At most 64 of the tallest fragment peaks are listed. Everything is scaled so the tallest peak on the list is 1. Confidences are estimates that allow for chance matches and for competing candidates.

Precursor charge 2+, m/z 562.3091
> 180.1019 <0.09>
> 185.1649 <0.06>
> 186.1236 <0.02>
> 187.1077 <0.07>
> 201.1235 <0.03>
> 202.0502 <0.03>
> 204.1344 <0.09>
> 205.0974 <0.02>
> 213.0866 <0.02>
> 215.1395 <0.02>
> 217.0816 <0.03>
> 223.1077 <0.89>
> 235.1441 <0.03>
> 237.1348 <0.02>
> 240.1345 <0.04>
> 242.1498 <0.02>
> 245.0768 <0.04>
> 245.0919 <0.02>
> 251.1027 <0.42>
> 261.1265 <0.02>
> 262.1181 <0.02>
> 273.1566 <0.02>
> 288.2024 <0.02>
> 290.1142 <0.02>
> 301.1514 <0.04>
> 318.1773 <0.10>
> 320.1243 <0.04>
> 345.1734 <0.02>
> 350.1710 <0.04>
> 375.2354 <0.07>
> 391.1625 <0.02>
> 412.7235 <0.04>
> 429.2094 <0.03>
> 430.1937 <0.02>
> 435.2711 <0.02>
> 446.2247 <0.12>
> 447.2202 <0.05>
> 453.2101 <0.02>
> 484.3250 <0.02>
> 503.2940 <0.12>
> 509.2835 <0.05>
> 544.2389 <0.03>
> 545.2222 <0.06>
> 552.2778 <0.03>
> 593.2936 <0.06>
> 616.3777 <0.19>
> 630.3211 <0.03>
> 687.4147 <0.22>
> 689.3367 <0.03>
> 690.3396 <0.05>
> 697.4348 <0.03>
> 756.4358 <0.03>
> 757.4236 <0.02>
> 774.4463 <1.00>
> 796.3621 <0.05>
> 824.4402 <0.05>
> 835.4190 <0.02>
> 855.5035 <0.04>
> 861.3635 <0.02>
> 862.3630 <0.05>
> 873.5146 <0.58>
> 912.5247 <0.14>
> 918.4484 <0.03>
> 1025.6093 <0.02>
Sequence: SYVSALQSIR
Reliability: 99%
Chemical formula: C49H82N14O16 | Calculated mass: 1122.6033 Da | Error: +0.3 ppm | Explained intensity: 67% | Organism: Chlorobaculum tepidum | Neutral mass: 1122.604 Da
Fragment assignments: [(288.2024, "y2+"), (375.2354, "y3+"), (503.2940, "y4+"), (616.3777, "y5+"), (687.4147, "y6+"), (774.4463, "y7+"), (873.5146, "y8+"), (251.1027, "b2+"), (350.1710, "b3+"), (756.4358, "y7-H2O+"), (757.4236, "y7-NH3+"), (855.5035, "y8-H2O+"), (223.1077, "a2+"), (187.1077, "internal VS"), (201.1235, "internal SI"), (242.1498, "internal LQ")]
Looks chimeric with: VLGSAVNPVLR (2+, m/z 562.84): y4+ 484.3250, y6+ 697.4348, y9+ 912.5247, y10+ 1025.6093

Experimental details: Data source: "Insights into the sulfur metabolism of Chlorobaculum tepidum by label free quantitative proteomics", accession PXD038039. Taxonomy: Chlorobaculum tepidum TLS. Sample conditions: material: whole cell lysate; time: 20 hours post incubation. The proteins had been digested by trypsin. Fragmented using HCD.